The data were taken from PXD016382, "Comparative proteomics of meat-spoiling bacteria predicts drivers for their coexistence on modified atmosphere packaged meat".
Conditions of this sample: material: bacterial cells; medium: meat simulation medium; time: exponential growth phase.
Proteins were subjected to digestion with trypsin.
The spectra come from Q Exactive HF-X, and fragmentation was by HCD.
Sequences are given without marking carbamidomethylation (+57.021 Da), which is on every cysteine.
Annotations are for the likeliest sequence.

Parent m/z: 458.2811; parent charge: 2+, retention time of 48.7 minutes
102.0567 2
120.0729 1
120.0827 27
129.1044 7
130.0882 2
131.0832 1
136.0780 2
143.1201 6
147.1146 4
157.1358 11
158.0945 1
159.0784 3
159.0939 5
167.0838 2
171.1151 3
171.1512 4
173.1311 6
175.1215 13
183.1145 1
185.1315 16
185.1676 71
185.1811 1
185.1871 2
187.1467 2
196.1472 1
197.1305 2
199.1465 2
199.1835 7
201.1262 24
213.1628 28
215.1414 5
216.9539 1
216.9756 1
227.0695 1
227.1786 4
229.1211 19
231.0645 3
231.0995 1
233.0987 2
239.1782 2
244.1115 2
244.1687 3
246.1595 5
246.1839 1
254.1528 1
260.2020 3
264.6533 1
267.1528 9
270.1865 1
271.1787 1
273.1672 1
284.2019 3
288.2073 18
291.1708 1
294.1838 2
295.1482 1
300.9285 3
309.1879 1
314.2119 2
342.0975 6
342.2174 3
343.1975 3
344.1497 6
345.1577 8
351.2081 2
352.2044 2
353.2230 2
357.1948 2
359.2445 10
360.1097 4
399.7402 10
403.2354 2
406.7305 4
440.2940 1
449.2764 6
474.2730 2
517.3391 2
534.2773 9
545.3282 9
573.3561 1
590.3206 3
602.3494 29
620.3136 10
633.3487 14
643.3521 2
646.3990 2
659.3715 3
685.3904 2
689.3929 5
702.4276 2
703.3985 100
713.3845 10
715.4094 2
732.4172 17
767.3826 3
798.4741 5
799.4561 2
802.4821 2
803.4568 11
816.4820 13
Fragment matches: internal-TG-CO 131.0832 | y1-NH3 158.0945 | internal-TG 159.0784 | immonium W 159.0939 | y1 175.1215 | a2 185.1676 | internal-LT-CO 187.1467 | internal-LT-H2O 197.1305 | b2 213.1628 | internal-LT 215.1414 | internal-GW 244.1115 | y2 246.1595 | y4-NH3^2 264.6533 | y4^2 273.1672 | b3 314.2119 | y3-NH3 342.2174 | y6-H2O^2 343.1975 | internal-TGW 345.1577 | y6^2 352.2044 | b4-H2O 353.2230 | internal-GWL 357.1948 | y3 359.2445 | y7-H2O^2 399.7402 | p-H2O^2 449.2764 | y4 545.3282 | y5 602.3494 | y6-H2O 685.3904 | y6 703.3985 | y7-H2O 798.4741 | y7-NH3 799.4561 | y7 816.4820
Peptide candidates:
1. VLTGWLAR [99%]
Mods: none | Molecular formula: C43H70N12O10 | Precursor mass error: +15.1 ppm | Matched intensity: 50% | Measured neutral mass: 914.548 Da | Order not fixed by the main ion series: none
Probable co-eluting peptide: IAVVMDLR [z=2] - b2 185.1315 | b3 284.2019 | y2 288.2073 | y3 403.2354 | y4 534.2773 | y5 633.3487 | y6 732.4172 | y7 803.4568